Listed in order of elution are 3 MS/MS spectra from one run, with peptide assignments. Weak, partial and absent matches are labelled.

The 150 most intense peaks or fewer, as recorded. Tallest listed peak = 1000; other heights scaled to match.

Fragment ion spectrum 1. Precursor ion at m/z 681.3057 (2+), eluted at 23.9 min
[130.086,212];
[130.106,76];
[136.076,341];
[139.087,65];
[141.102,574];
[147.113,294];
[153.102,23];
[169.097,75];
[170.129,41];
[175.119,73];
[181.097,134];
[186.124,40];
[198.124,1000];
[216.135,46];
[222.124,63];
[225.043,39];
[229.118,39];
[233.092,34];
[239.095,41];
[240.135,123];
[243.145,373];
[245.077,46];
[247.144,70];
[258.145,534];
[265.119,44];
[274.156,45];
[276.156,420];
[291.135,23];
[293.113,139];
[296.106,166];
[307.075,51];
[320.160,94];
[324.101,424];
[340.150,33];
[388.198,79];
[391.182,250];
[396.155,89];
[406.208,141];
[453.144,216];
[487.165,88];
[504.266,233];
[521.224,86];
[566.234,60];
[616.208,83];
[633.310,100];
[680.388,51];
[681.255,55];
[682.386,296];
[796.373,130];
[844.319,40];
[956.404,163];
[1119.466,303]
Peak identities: 147.113 y(1), 276.156 y(2), 391.182 y(3), 504.266 y(4), 633.310 y(5), 796.373 y(6), 956.404 y(7), 1119.466 y(8), 243.145 b(2), 406.208 b(3), 566.234 b(4), 130.086 y(1)-NH3, 258.145 y(2)-H2O, 388.198 b(3)-H2O, 229.118 int LD, 245.077 int DE, 265.119 int YE-CO, 293.113 int YE, 296.106 int YC[+57.0215]-CO, 324.101 int YC[+57.0215], 453.144 int C[+57.0215]YE, 487.165 int YC[+57.0215]Y, 521.224 int YELD, 616.208 int YC[+57.0215]YE, 136.076 immonium Y
Best candidate: [+57.0215]-GKYC[+57.0215]YELDEK
Estimated probability: 70%
Neutral mass: 1360.597 Da

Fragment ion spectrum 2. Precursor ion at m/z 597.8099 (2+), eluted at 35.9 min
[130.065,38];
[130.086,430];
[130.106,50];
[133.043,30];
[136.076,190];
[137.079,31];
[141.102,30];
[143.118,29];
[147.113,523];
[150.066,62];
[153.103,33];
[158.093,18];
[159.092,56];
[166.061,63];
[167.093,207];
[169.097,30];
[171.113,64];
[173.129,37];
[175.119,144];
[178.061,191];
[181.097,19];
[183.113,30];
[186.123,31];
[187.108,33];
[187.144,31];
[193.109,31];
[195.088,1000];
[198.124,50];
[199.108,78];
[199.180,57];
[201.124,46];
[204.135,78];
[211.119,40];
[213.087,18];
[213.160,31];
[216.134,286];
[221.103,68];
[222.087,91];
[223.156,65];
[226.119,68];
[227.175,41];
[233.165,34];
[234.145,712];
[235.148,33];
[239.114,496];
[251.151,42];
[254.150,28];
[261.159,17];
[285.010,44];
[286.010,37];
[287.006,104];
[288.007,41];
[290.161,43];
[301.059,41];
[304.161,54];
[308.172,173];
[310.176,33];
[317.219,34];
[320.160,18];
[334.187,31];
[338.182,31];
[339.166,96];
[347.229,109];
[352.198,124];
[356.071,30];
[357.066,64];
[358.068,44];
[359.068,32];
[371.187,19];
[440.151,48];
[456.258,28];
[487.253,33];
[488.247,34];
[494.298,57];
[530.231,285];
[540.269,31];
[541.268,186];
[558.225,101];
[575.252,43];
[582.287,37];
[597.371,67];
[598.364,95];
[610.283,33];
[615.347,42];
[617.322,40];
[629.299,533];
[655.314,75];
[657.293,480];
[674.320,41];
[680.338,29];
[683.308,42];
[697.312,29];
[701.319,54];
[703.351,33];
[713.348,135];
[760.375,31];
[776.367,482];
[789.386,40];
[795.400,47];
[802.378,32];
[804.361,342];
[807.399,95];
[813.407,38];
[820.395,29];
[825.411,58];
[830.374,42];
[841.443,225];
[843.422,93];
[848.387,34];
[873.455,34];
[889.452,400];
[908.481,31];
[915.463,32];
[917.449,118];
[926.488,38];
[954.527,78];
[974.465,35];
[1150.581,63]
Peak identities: 147.113 y(1), 234.145 y(2), 347.229 y(3), 494.298 y(4), 843.422 y(7), 239.114 b(2), 352.198 b(3), 701.319 b(6), 848.387 b(7), 130.086 y(1)-NH3, 216.134 y(2)-H2O, 825.411 y(7)-H2O, 221.103 b(2)-H2O, 334.187 b(3)-H2O, 683.308 b(6)-H2O, 830.374 b(7)-H2O, 211.119 a(2), 820.395 a(7), 610.283 int PE[+23.9581]VFL, 697.312 int PE[+23.9581]VFLS, 235.148 y(2) 13C
Best candidate: THIPEVFLSK, carrying an aluminium ion in place of three protons (+23.958 Da) at an undetermined site
Estimated probability: 90%
Species: Equus caballus
Neutral mass: 1193.605 Da

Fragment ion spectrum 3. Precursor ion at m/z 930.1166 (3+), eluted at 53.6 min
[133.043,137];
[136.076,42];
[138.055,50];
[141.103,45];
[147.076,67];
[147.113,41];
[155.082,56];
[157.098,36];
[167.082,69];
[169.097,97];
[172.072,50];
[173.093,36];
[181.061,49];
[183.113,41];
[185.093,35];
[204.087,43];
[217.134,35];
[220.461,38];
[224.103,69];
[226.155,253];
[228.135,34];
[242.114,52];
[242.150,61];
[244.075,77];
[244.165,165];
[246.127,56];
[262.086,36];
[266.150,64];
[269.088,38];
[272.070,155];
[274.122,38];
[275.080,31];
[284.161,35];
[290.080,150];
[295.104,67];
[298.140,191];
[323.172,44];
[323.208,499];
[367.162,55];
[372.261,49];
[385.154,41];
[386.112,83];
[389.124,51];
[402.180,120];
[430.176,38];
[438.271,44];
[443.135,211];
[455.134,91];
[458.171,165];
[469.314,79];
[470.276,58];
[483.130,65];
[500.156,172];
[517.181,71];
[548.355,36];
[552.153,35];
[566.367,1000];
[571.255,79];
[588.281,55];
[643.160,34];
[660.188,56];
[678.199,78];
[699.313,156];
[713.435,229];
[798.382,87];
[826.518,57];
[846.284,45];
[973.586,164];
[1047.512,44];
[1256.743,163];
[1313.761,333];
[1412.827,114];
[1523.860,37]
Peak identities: 147.113 y(1), 244.165 y(2), 372.261 y(3), 469.314 y(4), 566.367 y(5), 713.435 y(6), 826.518 y(7), 973.586 y(8), 1256.743 y(11), 1313.761 y(12), 1412.827 y(13), 226.155 y(2)-H2O, 224.103 int GPS-H2O, 242.114 int GPS, 266.150 int PSV-H2O, 284.161 int PSV, 298.140 int PAE, 323.208 int PPK, 458.171 int C[+57.0215]PAE, 470.276 int FPPK, 571.255 int PAEC[+57.0215]L, 133.043 immonium C(cam)
Best candidate: KEC[+57.0215]NGC[+57.0215]PAEC[+57.0215]LGVGPSVFIFPPKPK
Estimated probability: 90%
Precursor error: -9.6 ppm
Explained intensity: 55%
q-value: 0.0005
Species: Equus caballus
Neutral mass: 2787.328 Da

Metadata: The material is from Equus caballus. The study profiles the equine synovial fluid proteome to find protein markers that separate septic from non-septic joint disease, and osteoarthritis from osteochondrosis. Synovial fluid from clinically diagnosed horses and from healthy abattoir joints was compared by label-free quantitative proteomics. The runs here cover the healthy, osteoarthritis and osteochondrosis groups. Sample conditions: material: synovial fluid; health: healthy; collection: post mortem, abattoir; extract: ProteoMiner low-abundance protein enrichment, on-bead tryptic digest. Digestion of the proteins employed trypsin. The mass spectrometer was Q Exactive.